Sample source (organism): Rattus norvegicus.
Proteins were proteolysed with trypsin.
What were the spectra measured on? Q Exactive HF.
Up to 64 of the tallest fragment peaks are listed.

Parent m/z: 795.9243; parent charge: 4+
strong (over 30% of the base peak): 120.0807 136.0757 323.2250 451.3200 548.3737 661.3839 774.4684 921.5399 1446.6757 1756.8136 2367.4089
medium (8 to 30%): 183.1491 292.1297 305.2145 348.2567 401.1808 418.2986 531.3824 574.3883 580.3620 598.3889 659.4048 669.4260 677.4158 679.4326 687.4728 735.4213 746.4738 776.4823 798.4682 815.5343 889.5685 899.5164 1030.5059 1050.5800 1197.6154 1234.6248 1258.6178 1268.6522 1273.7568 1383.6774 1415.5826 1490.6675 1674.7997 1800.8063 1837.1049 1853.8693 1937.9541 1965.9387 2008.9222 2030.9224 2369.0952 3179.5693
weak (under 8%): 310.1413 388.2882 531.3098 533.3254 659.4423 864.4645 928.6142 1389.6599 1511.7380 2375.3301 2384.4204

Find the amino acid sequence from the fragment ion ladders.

The precursor at m/z 795.9243 with charge 4+ has a neutral mass of 3179.668 Da.

For the y series, read from the C-terminus and start from water plus a proton (19.018):
y1 451.3200: +432.3022 = K(+304.21)
y2 548.3737: +97.0537 = P
y3 677.4158: +129.0421 = E
y4 776.4823: +99.0665 = V
y5 889.5685: +113.0862 = L/I
Whole peptide (MH+) minus the last y ion: 2291.11 = an unresolved gap

b series | from N-terminus | start H+ (1.007):
b1 418.2986: +417.2913 = L/I with the terminal +304.21
b2 533.3254: +115.0268 = D
b3 661.3839: +128.0585 = Q
b4 774.4684: +113.0845 = L/I
b5 921.5399: +147.0715 = F
b6 1050.5800: +129.0401 = E
b7 1197.6154: +147.0354 = M(+15.99)
b8 1268.6522: +71.0368 = A
b9 1383.6774: +115.0252 = D
b10 1511.7380: +128.0606 = Q
b11 1674.7997: +163.0617 = Y
b13 1965.9387: +291.1390 = a gap that fits Q + Y (order open)

Joining the ladders at b 1965.9387 and y 889.5685: 326.18 = an unresolved gap

From these steps alone: [+304.2071]-LDQLFEM[+15.9949]ADQY(291.1390 Da)(326.18 Da)LVEPK[+304.2071]. Each L may be isoleucine.

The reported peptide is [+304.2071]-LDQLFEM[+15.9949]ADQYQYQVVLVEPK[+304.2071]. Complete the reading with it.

Gap 291.1390 -> QY (291.122)
Gap 326.18 -> QVV (326.195)
The peptide's calculated mass is 3179.671 Da.

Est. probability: 0.99
Assignments: 120.08 [F immonium] | 136.08 [Y immonium] | 292.13 [int. QY] | 305.21 [cleaved tag] | 418.30 [b1] | 451.32 [y1] | 533.33 [b2] | 548.37 [y2] | 659.40 [y3-18] | 661.38 [b3] | 677.42 [y3] | 746.47 [a4] | 774.47 [b4] | 776.48 [y4] | 889.57 [y5] | 921.54 [b5] | 1050.58 [b6] | 1197.62 [b7] | 1268.65 [b8] | 1383.68 [b9] | 1511.74 [b10] | 1674.80 [b11] | 1965.94 [b13]